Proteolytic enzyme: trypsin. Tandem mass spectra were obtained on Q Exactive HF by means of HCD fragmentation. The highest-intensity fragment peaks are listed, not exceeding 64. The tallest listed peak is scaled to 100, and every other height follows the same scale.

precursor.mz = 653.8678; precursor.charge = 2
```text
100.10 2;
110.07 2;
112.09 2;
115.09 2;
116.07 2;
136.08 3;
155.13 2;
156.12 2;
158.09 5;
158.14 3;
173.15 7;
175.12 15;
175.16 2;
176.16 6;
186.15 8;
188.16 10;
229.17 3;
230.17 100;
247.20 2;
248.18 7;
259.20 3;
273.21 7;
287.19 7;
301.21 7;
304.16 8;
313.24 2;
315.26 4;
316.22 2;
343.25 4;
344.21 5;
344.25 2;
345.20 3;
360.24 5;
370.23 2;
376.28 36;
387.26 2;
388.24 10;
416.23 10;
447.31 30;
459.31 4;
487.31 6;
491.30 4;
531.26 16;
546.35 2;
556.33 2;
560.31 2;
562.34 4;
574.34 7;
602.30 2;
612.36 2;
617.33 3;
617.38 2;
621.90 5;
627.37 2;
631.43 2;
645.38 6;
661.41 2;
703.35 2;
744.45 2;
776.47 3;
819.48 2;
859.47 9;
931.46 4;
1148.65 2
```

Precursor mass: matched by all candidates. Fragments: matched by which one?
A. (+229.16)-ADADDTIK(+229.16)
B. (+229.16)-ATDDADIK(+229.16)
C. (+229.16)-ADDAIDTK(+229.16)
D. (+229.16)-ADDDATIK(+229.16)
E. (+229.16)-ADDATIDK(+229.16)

Result: E, (+229.16)-ADDATIDK(+229.16). Matching b and y ions: 5 for A, 4 for B, 7 for C, 6 for D and 9 for E.

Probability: 99%
Annotation: 230.17 is whole tag, 376.28 is y1, 531.26 is b3, 388.24 is a2, 416.23 is b2, 301.21 is b1, 273.21 is a1, 344.21 is y4-H2O^2, 931.46 is b7, 491.30 is y2, 776.47 is y5, 602.30 is b4, 703.35 is b5
Likely also present: (+229.16)-GTVSAVDAK(+229.16) (2+, m/z 653.39): 447.31 is y2, 487.31 is b3, 562.34 is y3, 574.34 is b4, 645.38 is b5, 661.41 is y4, 744.45 is b6, 819.48 is y6, 859.47 is b7